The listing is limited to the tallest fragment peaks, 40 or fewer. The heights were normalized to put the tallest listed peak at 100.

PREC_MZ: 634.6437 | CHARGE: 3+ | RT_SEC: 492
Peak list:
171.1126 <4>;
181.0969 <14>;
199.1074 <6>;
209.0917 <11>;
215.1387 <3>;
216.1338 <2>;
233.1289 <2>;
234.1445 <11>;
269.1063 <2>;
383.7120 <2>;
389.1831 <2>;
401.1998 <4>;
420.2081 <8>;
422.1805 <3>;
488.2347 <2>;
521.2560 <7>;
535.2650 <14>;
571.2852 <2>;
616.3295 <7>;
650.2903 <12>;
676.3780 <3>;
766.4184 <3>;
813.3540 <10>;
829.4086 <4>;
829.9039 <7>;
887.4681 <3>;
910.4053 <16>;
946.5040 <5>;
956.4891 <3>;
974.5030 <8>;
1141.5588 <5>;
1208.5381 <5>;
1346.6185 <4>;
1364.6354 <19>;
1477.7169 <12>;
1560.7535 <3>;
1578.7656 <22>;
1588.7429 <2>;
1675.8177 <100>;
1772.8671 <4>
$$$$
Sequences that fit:
1. EPPTIRPNSPYDLC[+57.0215]SR 99%
PTMs: carbamidomethylation on C14
Molecular formula: C81H128N24O27S
Calculated mass: 1900.9101 Da
Mass error: -0.5 ppm
Intensity explained: 76%
Cleavages seen: 11 of 15
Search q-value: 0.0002
Neutral mass: 1900.909 Da
Order not shown by the fragments: P7-S9, C14-R16
Annotated peaks:
* 199.1074 = a2+
* 209.0917 = b2-H2O+
* 215.1387 = internal TI
* 422.1805 = y3+
* 535.2650 = y4+
* 650.2903 = y5+
* 676.3780 = b6-H2O+
* 813.3540 = y6+
* 829.4086 = y14-H2O++
* 829.9039 = y14-NH3++
* 887.4681 = b8-H2O+
* 910.4053 = y7+
* 974.5030 = b9-H2O+
* 1208.5381 = y10+
* 1346.6185 = y11-H2O+
* 1364.6354 = y11+
* 1477.7169 = y12+
* 1560.7535 = y13-H2O+
* 1578.7656 = y13+
* 1675.8177 = y14+
* 1772.8671 = y15+

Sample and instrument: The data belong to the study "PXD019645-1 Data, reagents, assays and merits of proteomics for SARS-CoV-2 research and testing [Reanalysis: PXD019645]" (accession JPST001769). Digestion was done with trypsin. The mass spectrometer used for acquisition was Orbitrap Fusion Lumos.